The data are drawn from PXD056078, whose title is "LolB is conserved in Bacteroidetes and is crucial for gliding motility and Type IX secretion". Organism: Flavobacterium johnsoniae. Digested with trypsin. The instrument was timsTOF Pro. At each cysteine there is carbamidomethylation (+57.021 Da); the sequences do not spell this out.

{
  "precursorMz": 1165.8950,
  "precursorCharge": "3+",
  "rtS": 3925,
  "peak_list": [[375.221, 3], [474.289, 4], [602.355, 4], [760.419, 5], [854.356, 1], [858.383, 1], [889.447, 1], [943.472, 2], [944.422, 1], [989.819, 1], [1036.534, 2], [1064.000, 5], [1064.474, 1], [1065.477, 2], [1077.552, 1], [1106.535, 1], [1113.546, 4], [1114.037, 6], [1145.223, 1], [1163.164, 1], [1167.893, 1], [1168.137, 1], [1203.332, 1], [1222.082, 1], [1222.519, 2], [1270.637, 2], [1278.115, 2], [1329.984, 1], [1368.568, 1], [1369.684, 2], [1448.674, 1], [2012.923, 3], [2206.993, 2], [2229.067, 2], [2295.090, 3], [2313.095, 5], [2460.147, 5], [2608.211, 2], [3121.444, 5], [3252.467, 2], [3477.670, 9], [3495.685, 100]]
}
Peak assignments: 375.221 -> y3, 474.289 -> y4, 602.355 -> y6, 760.419 -> y8, 889.447 -> y9, 1036.534 -> y10, 1064.000 -> b19^2, 1113.546 -> b20^2, 1222.082 -> b22-NH3^2, 1270.637 -> y12, 1369.684 -> y13, 2295.090 -> b21-H2O, 2313.095 -> b21, 2460.147 -> b22, 3121.444 -> b29, 3495.685 -> precursor
Candidate: TTDDHFLIEVAVNDNEAELVSFFEGTGAVEVK (0.90)
Mods: none; Cleavages seen: 9 of 31; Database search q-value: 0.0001; Organism: Flavobacterium johnsoniae; Neutral mass: 3494.663 Da; Residues the ladder does not order: T1-L19, G25-T26, G27-A28, E30-K32